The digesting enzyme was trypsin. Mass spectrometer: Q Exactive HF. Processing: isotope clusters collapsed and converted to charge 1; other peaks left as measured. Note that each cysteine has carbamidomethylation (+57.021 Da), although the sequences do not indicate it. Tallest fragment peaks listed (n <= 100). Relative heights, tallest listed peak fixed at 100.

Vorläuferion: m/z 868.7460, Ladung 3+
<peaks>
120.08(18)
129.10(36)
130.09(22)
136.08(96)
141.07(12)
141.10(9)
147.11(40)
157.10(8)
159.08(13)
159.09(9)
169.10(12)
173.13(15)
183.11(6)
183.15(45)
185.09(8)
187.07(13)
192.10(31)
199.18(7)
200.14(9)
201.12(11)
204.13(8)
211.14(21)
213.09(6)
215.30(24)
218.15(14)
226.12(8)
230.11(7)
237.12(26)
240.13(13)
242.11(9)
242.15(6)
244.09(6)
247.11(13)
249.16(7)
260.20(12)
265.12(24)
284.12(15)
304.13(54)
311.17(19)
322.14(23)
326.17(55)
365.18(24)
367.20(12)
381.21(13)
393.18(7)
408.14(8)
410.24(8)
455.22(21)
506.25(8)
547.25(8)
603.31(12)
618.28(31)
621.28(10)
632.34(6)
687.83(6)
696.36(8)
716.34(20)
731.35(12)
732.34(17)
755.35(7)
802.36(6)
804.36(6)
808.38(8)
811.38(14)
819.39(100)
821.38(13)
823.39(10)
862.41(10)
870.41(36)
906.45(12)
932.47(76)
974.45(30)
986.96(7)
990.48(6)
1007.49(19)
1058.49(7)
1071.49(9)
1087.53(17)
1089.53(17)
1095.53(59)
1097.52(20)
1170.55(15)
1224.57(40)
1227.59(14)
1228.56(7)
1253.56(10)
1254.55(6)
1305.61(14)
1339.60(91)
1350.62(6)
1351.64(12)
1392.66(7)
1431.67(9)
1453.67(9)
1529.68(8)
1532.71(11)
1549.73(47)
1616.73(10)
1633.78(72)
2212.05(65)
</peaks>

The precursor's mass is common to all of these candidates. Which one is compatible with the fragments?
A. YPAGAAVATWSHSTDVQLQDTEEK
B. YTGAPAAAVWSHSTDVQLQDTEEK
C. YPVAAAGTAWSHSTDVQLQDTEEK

Best fit: B
Matched b and y ion counts: 10 for A, 16 for B and 10 for C.

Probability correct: 0.99
What each peak is:
mz,ion
129.10,y1-H2O
130.09,y1-NH3
136.08,Y immonium
147.11,y1
159.09,W immonium
226.12,internal GAP
230.11,internal TGA
237.12,a2
240.13,internal APA
242.15,internal AAV
247.11,b2-H2O
265.12,b2
304.13,b3-H2O
311.17,internal APAA
322.14,b3
365.18,a4
393.18,b4
410.24,internal PAAAV
506.25,y4
621.28,y5
687.83,y12-H2O(2+)
862.41,y7
986.96,y17(2+)
990.48,y8
1089.53,y9
1097.52,y20-H2O(2+)
1170.55,y22(2+)
1305.61,y11
1392.66,y12
1529.68,y13
1616.73,y14
2212.05,y20